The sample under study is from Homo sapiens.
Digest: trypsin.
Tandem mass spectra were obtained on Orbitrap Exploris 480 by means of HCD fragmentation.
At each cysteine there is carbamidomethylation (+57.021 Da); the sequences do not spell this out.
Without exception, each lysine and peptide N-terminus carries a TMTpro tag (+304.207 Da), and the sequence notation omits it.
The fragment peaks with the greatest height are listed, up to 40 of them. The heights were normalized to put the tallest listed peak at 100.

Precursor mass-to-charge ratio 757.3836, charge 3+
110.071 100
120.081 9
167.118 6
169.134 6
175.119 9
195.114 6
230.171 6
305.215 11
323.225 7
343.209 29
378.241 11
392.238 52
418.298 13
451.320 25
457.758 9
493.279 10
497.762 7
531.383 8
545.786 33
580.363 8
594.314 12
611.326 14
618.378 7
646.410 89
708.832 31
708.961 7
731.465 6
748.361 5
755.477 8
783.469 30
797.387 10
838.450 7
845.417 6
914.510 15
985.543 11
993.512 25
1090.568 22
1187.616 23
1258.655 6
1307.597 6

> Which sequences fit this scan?
LLDHMAPPPVADQAS[Phospho]PRA
Estimated probability: 99%

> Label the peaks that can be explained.
m/z 110.071: immonium H
m/z 167.118: internal-PP-28
m/z 195.114: internal-PP
m/z 305.215: whole tag
m/z 343.209: y3
m/z 392.238: b4^2
m/z 418.298: b1
m/z 457.758: b5^2
m/z 493.279: b6^2
m/z 531.383: b2
m/z 545.786: y11-98^2
m/z 594.314: y12-98^2
m/z 611.326: y6-98
m/z 646.410: b3
m/z 755.477: a4
m/z 783.469: b4
m/z 797.387: y8-98
m/z 914.510: b5
m/z 985.543: b6
m/z 993.512: y10-98
m/z 1090.568: y11-98
m/z 1187.616: y12-98
m/z 1258.655: y13-98

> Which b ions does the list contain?
b1, b2, b3, b4, b5 and b6.

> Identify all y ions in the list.
y3.

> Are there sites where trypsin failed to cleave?
Number missed: 1, directly after R17.

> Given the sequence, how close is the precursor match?
Calculation gives m/z 757.3823, hence an error of +1.7 ppm.